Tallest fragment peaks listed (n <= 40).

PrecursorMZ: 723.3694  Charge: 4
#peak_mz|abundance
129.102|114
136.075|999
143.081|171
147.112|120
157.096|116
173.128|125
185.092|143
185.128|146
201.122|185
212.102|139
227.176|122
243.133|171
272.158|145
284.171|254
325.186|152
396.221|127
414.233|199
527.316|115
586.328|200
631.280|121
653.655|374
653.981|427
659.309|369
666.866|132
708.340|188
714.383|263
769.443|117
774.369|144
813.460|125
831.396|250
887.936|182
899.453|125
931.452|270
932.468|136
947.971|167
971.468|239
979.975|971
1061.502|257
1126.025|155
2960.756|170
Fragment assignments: 147.112 (y1 +K) | 284.171 (y2 +H) | 774.369 (y13²⁺) | 831.396 (y14²⁺ +N) | 887.936 (y15²⁺ +L) | 931.452 (y16²⁺ +S) | 979.975 (y17²⁺ +P) | 653.655 (y17³⁺) | 1061.502 (y18²⁺ +Y) | 1126.025 (y19²⁺ +E) | 143.081 (b2 +AA) | 414.233 (b5 +SLA) | 527.316 (b6 +L) | 769.443 (b8 +LE) | 129.102 (y1-H2O) | 899.453 (y16-CH4SO²⁺) | 947.971 (y17-CH4SO²⁺) | 971.468 (y17-NH3²⁺) | 212.102 (b3-H2O) | 325.186 (b4-H2O) | 396.221 (b5-H2O) | 157.096 (internal PS-CO) | 173.128 (internal SL-CO) | 185.092 (internal PS) | 185.128 (internal LA) | 201.122 (internal SL) | 227.176 (internal LL) | 243.133 (internal LE) | 272.158 (internal ASL) | 136.075 (imm(Y))
Best match: AASLALLEYPSLNSTTDEKM(ox)ENVIHK
Confidence in the match: 0.90
Formula: C125H204N32O44S | Calculated mass: 2889.4430 Da | Share of listed intensity explained: 76% | Backbone bonds with an ion: 12 of 25 | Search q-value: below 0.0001 | Protein match: Lipoamide acyltransferase component of branched-chain alpha-keto acid dehydrogenase complex, mitochondrial (dbt-1, Q23571) | Protein's organism: Caenorhabditis elegans | Neutral mass: 2889.448 Da

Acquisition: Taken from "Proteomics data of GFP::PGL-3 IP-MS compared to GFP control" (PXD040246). Sample origin: Caenorhabditis elegans. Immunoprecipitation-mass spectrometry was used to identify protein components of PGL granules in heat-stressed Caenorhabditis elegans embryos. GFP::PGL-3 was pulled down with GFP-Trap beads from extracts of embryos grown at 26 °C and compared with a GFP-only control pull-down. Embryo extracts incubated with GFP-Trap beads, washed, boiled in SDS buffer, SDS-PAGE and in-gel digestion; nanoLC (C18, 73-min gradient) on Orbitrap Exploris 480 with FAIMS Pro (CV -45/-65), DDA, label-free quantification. Sample conditions: material: embryos; treatment: heat stress (26 °C); extract: GFP-Trap immunoprecipitation. The digestion used trypsin. The instrument was Orbitrap Exploris 480, and the fragmentation method was HCD.